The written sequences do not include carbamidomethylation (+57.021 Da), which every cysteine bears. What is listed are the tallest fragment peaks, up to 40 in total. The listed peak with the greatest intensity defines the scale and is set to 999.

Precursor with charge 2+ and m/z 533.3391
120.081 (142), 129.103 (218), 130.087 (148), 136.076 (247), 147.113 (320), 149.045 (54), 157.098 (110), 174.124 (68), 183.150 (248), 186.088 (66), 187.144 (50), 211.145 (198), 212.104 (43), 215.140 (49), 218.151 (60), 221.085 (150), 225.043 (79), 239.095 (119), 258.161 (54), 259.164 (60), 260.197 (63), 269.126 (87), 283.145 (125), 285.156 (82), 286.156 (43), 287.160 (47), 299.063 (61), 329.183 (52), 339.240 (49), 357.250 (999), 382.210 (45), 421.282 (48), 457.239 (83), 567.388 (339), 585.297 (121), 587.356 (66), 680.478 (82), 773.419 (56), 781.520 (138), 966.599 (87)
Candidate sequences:
#1 VGQTLPIPLK (prob. 99%)
Modified residues: none
Calculated monoisotopic mass: 1064.6594 Da
Bonds covered: 8 of 9
Protein: Glucokinase regulatory protein (GCKR, Q14397)
Residues: 441-450
Taxon: Homo sapiens
Observed mass: 1064.664 Da
Residues the ladder does not order: P6-I7
Ions assigned:
147.113 → y1
260.197 → y2
357.250 → y3
567.388 → y5
680.478 → y6
781.520 → y7
966.599 → y9
157.098 → b2
285.156 → b3
130.087 → y1-NH3
339.240 → y3-H2O
129.103 → a2
183.150 → internal LP-CO
186.088 → internal GQ
187.144 → internal TL-CO
211.145 → internal LP
215.140 → internal TL
421.282 → internal LPIP

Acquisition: Sample origin: Homo sapiens. The experiment used HCD for fragmentation.